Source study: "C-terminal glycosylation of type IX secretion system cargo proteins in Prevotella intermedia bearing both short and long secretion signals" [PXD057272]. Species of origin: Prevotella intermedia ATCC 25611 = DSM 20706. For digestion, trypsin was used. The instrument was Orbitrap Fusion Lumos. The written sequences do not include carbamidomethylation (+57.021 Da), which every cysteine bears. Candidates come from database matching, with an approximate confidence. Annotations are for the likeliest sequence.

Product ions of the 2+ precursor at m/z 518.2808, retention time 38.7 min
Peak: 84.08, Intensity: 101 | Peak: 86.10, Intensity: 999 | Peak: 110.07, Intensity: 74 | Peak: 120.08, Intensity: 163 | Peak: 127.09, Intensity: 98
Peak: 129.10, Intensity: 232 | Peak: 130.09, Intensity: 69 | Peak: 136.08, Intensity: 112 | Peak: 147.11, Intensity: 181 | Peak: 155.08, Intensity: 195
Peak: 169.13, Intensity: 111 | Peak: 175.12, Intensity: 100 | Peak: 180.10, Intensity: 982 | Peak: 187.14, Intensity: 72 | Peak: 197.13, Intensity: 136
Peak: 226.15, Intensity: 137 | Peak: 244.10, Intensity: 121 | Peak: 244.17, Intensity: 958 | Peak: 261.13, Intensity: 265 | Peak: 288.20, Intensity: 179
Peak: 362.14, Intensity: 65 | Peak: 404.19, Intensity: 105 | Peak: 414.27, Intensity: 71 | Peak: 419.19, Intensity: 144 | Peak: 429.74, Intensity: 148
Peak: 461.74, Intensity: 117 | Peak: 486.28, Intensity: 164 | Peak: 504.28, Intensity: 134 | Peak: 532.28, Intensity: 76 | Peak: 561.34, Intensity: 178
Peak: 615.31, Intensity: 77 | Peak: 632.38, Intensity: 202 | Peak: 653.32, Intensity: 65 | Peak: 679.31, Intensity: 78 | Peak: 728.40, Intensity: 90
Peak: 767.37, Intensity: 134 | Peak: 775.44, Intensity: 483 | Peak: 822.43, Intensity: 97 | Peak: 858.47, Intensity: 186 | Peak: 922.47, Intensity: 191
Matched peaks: 84.08: K-NH3 immonium, 86.10: L/I immonium, 120.08: F immonium, 129.10: y1-H2O, 130.09: y1-NH3, 147.11: y1, 197.13: b2-CH4SO, 226.15: y2-H2O, 244.17: y2, 261.13: b2, 362.14: int M[+15.9949]E[+14.0157]A, 404.19: b3, 414.27: y4, 419.19: int E[+14.0157]AFG, 429.74: y8-CH4SO²⁺, 461.74: y8²⁺, 486.28: p-CH4SO²⁺, 561.34: y5, 615.31: b6-CH4SO, 632.38: y6, 679.31: b6, 728.40: b7-CH4SO, 775.44: y7, 858.47: y8-CH4SO, 922.47: y8
Call: IM[+15.9949]E[+14.0157]AFGLPK (90%)
Calculated mass: 1034.5471 Da
Intensity explained: 68%
Bonds covered: 8 of 8
Neutral mass: 1034.547 Da
Order not fixed by the main ion series: none